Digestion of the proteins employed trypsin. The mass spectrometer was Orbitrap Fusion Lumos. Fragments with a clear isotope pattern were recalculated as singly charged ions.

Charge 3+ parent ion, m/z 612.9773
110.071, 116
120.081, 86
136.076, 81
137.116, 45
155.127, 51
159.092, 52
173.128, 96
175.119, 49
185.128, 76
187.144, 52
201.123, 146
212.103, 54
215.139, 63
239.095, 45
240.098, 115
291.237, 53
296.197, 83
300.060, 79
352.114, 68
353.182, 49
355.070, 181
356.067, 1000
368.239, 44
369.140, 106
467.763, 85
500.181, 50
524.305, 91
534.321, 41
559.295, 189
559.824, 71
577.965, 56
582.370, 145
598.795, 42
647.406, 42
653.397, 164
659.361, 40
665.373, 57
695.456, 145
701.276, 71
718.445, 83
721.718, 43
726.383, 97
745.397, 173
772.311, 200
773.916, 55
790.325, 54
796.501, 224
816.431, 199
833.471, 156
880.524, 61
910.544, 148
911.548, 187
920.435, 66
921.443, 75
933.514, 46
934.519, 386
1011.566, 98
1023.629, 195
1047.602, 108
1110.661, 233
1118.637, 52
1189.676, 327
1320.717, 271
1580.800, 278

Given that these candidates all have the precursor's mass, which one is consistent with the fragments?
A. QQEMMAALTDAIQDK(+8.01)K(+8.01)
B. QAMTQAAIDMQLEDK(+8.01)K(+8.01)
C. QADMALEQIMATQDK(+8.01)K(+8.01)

QQEMMAALTDAIQDK(+8.01)K(+8.01), choice A. Looking at matched b and y ions, we get 17 for A, 2 for B and 4 for C.

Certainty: very strong
Annotation:
y1-H2O: 137.12
y1: 155.13
b2-NH3: 240.10
y2: 291.24
b3-NH3: 369.14
y8^2: 467.76
b4-NH3: 500.18
y9^2: 524.31
y4: 534.32
y10^2: 559.82
y5: 647.41
b6-H2O: 701.28
y6: 718.45
y13^2: 726.38
b7-H2O: 772.31
b7: 790.33
y7: 833.47
y8: 934.52
y9: 1047.60
y10: 1118.64
y11: 1189.68
y12: 1320.72
y14: 1580.80